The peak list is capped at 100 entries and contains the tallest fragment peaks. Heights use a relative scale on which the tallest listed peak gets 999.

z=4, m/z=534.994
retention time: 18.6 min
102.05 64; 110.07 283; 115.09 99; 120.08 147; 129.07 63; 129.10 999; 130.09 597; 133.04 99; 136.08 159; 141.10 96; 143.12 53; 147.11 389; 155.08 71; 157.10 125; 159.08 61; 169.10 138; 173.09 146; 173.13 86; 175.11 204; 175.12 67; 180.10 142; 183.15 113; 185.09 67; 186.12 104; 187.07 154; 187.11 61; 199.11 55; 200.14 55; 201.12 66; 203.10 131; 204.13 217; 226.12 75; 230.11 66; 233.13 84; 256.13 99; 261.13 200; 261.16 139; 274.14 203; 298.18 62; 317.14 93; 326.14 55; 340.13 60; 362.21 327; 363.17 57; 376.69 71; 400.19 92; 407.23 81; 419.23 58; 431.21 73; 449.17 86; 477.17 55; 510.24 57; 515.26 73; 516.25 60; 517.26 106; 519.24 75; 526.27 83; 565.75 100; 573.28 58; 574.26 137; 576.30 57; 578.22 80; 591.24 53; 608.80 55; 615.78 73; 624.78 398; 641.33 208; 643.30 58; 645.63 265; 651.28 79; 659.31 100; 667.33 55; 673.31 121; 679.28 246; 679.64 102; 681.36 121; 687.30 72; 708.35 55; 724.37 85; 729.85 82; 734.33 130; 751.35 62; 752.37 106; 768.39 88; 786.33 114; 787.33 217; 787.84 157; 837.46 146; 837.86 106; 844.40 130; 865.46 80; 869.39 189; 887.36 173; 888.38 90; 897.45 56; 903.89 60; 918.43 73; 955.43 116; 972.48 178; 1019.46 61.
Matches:
1. TTC(cam)RC(cam)PLTQERPC(cam)DTGGK | firm, 99%
Modified residues: carbamidomethylation on C3, carbamidomethylation on C5 and carbamidomethylation on C13 | Chemical formula: C83H141N29O31S3 | Share of listed intensity explained: 43% | Bond coverage: 10 of 17 | Measured neutral mass: 2135.947 Da | Stretches of unproven order: C3-R4, P6-L7, E10-D14
Annotated peaks: imm E at 102.05, y1-H2O at 129.10, y1-NH3 at 130.09, imm C(cam) at 133.04, y1 at 147.11, y4-NH3^2 at 173.09, a2 at 175.11, b2-H2O at 185.09, y2-H2O at 186.12, y2-NH3 at 187.11, b2 at 203.10, y2 at 204.13, y5-H2O^2 at 230.11, y3 at 261.16, b5^2 at 340.13, y4 at 362.21, C(cam)RC(cam) internal at 477.17, y9^2 at 510.24, TQER internal at 515.26, b4 at 519.24, y10-NH3^2 at 565.75, y10^2 at 574.26, TC(cam)RC(cam) internal at 578.22, y11-H2O^2 at 615.78, y11^2 at 624.78, y16^3 at 645.63, b5 at 679.28, y13^2 at 729.85, b14^2 at 888.38, y9 at 1019.46

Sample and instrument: Dissociation method: HCD. These are synthetic peptides, not a digest.